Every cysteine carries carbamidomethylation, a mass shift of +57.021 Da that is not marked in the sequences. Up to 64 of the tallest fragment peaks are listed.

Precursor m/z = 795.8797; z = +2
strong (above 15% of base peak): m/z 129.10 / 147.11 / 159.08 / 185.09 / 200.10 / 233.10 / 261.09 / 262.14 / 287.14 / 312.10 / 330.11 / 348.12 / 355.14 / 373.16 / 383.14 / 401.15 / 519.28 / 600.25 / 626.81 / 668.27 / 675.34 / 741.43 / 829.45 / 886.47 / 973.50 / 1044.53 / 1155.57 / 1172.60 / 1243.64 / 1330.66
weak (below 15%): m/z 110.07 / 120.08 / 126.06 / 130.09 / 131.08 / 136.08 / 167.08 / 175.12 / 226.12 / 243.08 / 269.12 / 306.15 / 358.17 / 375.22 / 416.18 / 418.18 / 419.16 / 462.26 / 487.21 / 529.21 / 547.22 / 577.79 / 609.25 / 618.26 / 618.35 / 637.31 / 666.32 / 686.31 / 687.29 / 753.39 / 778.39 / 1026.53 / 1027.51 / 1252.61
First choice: EMSAQASGPNVGSIDK
Match confidence: 0.99
Mods: none; Calculated monoisotopic mass: 1589.7355 Da; Cleavages seen: 13 of 15; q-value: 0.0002; Source protein: Alanine--tRNA ligase (NEMVEDRAFT_v1g189992, A7SHU9); Neutral mass: 1589.745 Da; Residues whose order the peaks leave open: E1-M2, P9-N10
What each peak is:
147.11: y1
262.14: y2
375.22: y3
462.26: y4
519.28: y5
618.35: y6
829.45: y8
886.47: y9
973.50: y10
1044.53: y11
1172.60: y12
1243.64: y13
1330.66: y14
261.09: b2
348.12: b3
419.16: b4
547.22: b5
618.26: b6
129.10: y1-H2O
130.09: y1-NH3
1026.53: y11-H2O
1027.51: y11-NH3
1155.57: y12-NH3
577.79: y12-H2O++
243.08: b2-H2O
330.11: b3-H2O
401.15: b4-H2O
529.21: b5-H2O
600.25: b6-H2O
233.10: a2
131.08: int(SA-CO)
159.08: int(SA)
200.10: int(AQ)
269.12: int(GPN)
287.14: int(SAQ)
358.17: int(SAQA)
418.18: int(MSAQ)

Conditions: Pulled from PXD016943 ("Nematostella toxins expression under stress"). Organism(s): Nematostella vectensis. For digestion, trypsin was used. The instrument in this experiment was Q Exactive; ions were fragmented by HCD.